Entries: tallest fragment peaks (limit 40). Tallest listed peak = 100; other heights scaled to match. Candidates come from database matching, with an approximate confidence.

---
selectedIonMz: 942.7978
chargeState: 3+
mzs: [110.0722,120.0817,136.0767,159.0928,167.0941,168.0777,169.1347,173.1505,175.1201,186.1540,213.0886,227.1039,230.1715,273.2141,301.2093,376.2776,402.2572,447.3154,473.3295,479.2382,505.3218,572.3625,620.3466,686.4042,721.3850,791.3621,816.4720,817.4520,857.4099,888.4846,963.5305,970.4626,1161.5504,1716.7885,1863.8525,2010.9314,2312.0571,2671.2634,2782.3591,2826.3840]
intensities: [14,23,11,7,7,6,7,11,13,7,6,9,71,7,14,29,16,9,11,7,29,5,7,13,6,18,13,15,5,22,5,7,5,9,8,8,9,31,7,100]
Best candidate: [+229.1629]-ATIGNMAPEYGATMGFFPVDEK[+229.1629] with a sodium ion in place of a proton (+21.982 Da); the site is not settled, good, 90%
Source protein: Aconitate hydratase (acnA, Q0K8F1)
Residues: 298-319
Species: Cupriavidus necator
Neutral mass: 2825.372 Da
Explained peaks: 120.0817 is immonium F; 136.0767 is immonium Y; 230.1715 is cleaved tag; 273.2141 is a1; 301.2093 is b1; 376.2776 is y1; 402.2572 is b2; 505.3218 is y2; 572.3625 is b4; 620.3466 is y3; 686.4042 is b5; 816.4720 is y5; 817.4520 is b6; 888.4846 is b7; 963.5305 is y6; 1716.7885 is b15; 1863.8525 is b16; 2010.9314 is b17; 2312.0571 is y19; 2826.3840 is p

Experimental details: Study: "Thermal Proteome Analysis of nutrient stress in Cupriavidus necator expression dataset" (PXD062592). This sample is of Cupriavidus necator H16 origin. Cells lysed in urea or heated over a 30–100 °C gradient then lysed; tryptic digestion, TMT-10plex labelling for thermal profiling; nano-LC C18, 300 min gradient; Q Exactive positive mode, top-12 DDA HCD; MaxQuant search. Proteins were proteolysed with trypsin. Measured on Q Exactive. Charge deconvolution was applied to those fragments whose charge was readable.